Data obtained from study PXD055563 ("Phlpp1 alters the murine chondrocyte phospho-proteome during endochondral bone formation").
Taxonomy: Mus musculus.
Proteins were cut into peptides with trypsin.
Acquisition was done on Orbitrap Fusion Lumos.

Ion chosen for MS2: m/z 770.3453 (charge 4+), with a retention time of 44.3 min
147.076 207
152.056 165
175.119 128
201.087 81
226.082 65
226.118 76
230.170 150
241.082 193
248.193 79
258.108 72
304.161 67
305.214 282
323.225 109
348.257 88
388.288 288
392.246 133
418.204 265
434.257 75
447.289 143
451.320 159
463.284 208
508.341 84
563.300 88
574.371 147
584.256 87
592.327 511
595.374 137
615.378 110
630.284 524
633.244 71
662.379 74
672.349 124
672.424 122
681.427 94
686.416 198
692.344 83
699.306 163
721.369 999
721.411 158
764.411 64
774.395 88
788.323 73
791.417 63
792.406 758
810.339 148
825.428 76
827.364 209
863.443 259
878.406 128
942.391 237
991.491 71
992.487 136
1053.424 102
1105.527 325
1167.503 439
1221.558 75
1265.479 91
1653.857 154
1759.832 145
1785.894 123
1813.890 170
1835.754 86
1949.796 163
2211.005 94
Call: [TMTpro]-SAEEAAENDK[TMTpro]C[Carbamidomethyl]PQDQS[Phospho]PDNER
Assignment confidence: 99%
Competing matches: n/a
Elemental formula: C108[13C]14H195N32[15N]4O52PS | Mass error: -0.3 ppm | Explained intensity: 60% | Backbone bonds with an ion: 14 of 20 | From protein: GDNF-inducible zinc finger protein 1 (Gzf1, Q4VBD9) | Protein positions: 250-270 | Residues the ladder does not order: N8-D9, P12-S16, P17-D18
Fragment ions:
175.119  y1
201.087  internal-AE
226.118  internal-PQ
304.161  y2
305.214  cleaved tag
392.246  b1
418.204  y3
463.284  b2
584.256  y10-H3PO4++
592.327  b3
630.284  y5
633.244  y10++
662.379  internal-NDK[TMTpro]
699.306  y6-H3PO4
721.369  b4
764.411  a5
774.395  b5-H2O
791.417  internal-ENDK[TMTpro]
792.406  b5
827.364  y7-H3PO4
863.443  b6
942.391  y8-H3PO4
992.487  b7
1167.503  y10-H3PO4
1221.558  b9
1265.479  y10
1653.857  b10
1759.832  y12-H3PO4
1785.894  a11
1813.890  b11